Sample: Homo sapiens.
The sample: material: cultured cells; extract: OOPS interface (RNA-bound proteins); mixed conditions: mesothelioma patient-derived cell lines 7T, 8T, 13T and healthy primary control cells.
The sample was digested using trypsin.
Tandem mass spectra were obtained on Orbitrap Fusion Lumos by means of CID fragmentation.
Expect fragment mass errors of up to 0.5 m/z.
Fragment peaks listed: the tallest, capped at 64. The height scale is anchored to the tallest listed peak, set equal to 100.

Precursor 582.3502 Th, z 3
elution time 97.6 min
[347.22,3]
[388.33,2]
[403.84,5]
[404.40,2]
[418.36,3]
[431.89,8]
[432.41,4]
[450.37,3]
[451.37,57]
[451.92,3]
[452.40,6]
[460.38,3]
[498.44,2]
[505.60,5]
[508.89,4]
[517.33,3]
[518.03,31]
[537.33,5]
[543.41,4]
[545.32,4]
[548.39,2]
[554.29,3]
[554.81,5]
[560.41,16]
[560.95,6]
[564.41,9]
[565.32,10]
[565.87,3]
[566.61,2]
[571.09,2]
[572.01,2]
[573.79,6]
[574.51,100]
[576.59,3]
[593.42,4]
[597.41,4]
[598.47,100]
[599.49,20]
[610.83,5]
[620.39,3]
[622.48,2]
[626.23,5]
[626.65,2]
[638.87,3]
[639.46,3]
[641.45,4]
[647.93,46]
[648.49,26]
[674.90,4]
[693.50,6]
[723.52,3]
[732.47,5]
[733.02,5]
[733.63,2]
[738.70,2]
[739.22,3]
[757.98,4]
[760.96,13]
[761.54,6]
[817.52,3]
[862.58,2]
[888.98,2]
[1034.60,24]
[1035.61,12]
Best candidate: [TMTpro]-LTTLEGDIFK[TMTpro] (99%)
PTMs: a TMTpro tag on the N-terminus and a TMTpro tag on K10
Cleavages seen: 6 of 9
From protein: Leucine-rich repeat neuronal protein 4 (LRRN4, Q8WUT4)
Species: Homo sapiens
Measured neutral mass: 1744.029 Da
Residues the ladder does not order: L4-E5, G6-D7
Interpreted peaks: 418.36: b1; 431.89: b5 2+; 451.37: y1; 518.03: b7 2+; 565.32: b8-H2O 2+; 574.51: b8 2+; 598.47: y2; 599.49: y2 13C; 620.39: b3; 647.93: b9 2+; 862.58: b5; 1034.60: b7; 1035.61: b7 13C